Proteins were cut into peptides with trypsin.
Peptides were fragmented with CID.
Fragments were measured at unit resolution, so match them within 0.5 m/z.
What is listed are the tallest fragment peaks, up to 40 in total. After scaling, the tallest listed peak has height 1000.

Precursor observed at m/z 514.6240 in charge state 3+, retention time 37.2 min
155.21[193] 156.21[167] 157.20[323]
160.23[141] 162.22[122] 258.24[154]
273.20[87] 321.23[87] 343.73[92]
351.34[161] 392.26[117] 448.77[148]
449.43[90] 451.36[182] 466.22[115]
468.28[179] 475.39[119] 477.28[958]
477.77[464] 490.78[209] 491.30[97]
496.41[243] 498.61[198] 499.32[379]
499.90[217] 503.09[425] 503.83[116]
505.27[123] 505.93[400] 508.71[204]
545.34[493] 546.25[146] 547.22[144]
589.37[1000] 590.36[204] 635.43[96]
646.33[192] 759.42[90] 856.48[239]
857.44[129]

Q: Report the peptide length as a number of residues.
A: It has 12 residues.

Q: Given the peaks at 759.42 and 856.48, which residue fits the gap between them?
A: The match is proline (P): gap 97.06, residue mass 97.05.

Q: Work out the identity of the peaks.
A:
* 545.34 = y(5)
* 646.33 = y(6) +T
* 759.42 = y(7) +L
* 856.48 = y(8) +P
* 477.28 = y(9)^2 +P
* 475.39 = b(2) +[+304.2071]-VA
* 589.37 = b(3) +N
* 448.77 = b(6)^2 +PPL
* 499.32 = b(7)^2 +T
* 157.20 = y(1)-H2O
* 273.20 = y(5)^2 or y(2)-NH3
* 508.71 = p-H2O^3
* 546.25 = y(5)+i
* 590.36 = b(3)+i
* 857.44 = y(8)+i

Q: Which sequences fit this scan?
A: [+304.2071]-VANPPLTPASDR
Assignment confidence: confident, 99%